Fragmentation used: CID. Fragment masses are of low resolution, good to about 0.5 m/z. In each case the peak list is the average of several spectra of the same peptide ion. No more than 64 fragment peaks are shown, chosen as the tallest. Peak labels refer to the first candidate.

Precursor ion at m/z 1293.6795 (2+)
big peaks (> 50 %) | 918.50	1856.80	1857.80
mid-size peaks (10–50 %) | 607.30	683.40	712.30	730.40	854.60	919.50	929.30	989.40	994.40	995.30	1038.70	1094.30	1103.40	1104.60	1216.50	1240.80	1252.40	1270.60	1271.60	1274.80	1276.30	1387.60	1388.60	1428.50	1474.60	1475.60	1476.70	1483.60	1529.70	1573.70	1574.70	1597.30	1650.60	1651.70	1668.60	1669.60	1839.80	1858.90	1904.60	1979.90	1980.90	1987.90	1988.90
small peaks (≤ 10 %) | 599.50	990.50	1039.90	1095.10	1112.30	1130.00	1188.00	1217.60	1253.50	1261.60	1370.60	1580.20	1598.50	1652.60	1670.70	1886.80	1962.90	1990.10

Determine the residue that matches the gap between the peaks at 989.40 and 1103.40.
The gap equals 114.00 and corresponds to asparagine (N), which has a residue mass of 114.04.

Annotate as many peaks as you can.
  607.30 y5
  918.50 y8
  989.40 y9
  1103.40 y10
  1216.50 y11
  1387.60 y13
  1474.60 y14
  1573.70 y15
  1856.80 y18
  1987.90 y19
  994.40 y19++
  1130.00 y22++
  1188.00 y23++
  730.40 b7
  1483.60 b15
  1668.60 b17
  1979.90 b20
  1839.80 y18-NH3
  712.30 b7-H2O
  1962.90 b20-NH3
  919.50 y8 13C
  990.50 y9 13C
  1104.60 y10 13C
  1217.60 y11 13C
  1388.60 y13 13C
  1475.60 y14 13C
  1574.70 y15 13C
  1669.60 b17 13C
  1857.80 y18 13C
  1980.90 b20 13C
  1988.90 y19 13C

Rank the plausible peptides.
1. VIDASIMPSVVSGNLNAPTIM[+15.9949]IAEK (confidence 99%)

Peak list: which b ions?
b7, b15, b17 and b20.

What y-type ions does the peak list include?
y5, y8, y9, y10, y11, y13, y14, y15, y18, y19, y22 and y23.

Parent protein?
Choline dehydrogenase, mitochondrial (Chdh, Q6UPE0), residues 547 to 571.

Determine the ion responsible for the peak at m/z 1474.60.
m/z 1474.60 is y14: the last 14 residues (SGNLNAPTIMIAEK), charge 1+.